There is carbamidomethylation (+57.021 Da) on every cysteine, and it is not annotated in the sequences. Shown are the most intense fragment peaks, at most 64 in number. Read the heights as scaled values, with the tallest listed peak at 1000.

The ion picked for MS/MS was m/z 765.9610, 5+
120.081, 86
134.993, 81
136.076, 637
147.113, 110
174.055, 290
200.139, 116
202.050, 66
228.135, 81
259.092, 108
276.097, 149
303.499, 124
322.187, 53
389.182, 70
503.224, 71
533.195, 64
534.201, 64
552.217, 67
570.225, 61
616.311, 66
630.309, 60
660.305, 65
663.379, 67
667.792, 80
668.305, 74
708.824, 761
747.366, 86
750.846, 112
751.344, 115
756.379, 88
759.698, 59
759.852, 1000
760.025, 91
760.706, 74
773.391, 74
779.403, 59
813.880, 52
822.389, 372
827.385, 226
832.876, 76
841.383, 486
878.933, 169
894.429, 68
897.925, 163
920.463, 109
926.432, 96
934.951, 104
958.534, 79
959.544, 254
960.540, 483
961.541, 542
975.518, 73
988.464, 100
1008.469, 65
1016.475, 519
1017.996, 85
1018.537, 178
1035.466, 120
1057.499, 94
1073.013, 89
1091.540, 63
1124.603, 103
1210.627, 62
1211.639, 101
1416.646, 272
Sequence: LAHEQLHNGTGTGSDYLGW[+31.9898]INLPFDYDKEEFAR (low, 40%)
Neutral mass: 3824.769 Da
What each peak is:
120.081 → imm. F
136.076 → imm. Y
200.139 → int IN-28
228.135 → int IN
259.092 → int EE
276.097 → int GW[+31.9898]
322.187 → b3
389.182 → int LGW[+31.9898]
503.224 → int GW[+31.9898]IN
630.309 → b12(2+)
660.305 → y10(2+)
708.824 → y11(2+)
750.846 → b15-18(2+)
751.344 → b15-17(2+)
759.852 → b15(2+)
779.403 → y6
813.880 → y13-17(2+)
822.389 → y13(2+)
832.876 → b16-17(2+)
841.383 → b16(2+)
878.933 → y14(2+)
894.429 → y7
897.925 → b17(2+)
926.432 → b18(2+)
1016.475 → y16(2+)
1035.466 → b19(2+)
1057.499 → y8
1073.013 → y17(2+)
1416.646 → y11

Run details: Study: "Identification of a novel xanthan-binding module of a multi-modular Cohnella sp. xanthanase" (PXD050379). The sample derives from Cohnella sp. Culture supernatants in LDS buffer, short NuPAGE run, in-gel trypsin digestion; nanoLC C18 110 min gradient on Q Exactive HF-X, positive DDA HCD; MaxQuant LFQ. Experimental condition: strain: 56 VKM B-36720; genome: JAZDQE000000000; material: culture supernatant (secretome); extract: in-gel tryptic digest. enzyme=trypsin. Fragmentation = HCD.